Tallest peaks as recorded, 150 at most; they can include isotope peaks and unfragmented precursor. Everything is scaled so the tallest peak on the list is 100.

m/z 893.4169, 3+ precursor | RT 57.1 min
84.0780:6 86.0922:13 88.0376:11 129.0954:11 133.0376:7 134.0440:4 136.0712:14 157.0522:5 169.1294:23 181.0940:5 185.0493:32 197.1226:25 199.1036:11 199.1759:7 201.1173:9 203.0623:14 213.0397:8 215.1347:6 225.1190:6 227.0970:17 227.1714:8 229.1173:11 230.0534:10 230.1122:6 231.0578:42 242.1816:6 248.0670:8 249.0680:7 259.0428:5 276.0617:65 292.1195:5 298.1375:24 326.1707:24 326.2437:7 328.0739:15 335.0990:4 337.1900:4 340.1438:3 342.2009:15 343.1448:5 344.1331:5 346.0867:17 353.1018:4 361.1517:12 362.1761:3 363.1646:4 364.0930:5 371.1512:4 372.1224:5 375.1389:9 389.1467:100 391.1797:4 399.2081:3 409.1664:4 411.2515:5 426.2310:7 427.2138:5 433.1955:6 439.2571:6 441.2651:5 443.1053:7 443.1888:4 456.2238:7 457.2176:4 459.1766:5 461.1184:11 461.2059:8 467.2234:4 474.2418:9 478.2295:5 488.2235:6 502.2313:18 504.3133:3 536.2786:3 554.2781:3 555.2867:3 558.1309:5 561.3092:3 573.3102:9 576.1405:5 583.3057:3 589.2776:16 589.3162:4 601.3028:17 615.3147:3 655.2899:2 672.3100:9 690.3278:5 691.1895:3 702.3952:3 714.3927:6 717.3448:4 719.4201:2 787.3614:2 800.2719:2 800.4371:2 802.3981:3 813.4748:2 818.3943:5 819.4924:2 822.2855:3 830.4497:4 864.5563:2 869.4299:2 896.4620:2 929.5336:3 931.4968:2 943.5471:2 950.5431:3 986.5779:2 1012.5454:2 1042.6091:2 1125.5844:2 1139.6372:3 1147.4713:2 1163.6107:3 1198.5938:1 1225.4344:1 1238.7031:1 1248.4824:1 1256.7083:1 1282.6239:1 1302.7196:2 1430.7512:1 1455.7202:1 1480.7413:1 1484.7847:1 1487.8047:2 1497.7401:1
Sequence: C(cam)DLLVLKPEAYQTPVELDDDDDD - 0.90
Calculated mass: 2677.1953 Da; Precursor error: +12.5 ppm; Explained intensity: 49%; Bonds covered: 11 of 22; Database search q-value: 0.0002; Order not shown by the fragments: C1-D2, K7-A10, T13-E16, L17-D20
Labelled peaks:
84.08 K-17 immonium
88.04 D immonium
133.04 a1
134.04 y1
231.06 y2-18
248.07 a2
276.06 b2
298.14 internal-PEA
326.17 internal-PVE
326.24 internal-LLV
342.20 internal-DLL
346.09 y3-18
361.15 a3
363.16 internal-AYQ
364.09 y3
371.15 b3-18
389.15 b3
426.23 internal-KPEA
427.21 internal-TPVE
439.26 internal-PVEL
441.27 internal-DLLV
459.18 internal-LDDD
461.12 y4-18
461.21 internal-PEAY
474.24 a4
502.23 b4
554.28 internal-PVELD
561.31 b10-18^2+
573.31 a5
576.14 y5-18
583.31 b5-18
601.30 b5
691.19 y6-18
714.39 b6
822.29 y7
1139.64 b10
1248.48 y11
1302.72 b11
1430.75 b12

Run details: Peptides were produced with trypsin as the protease.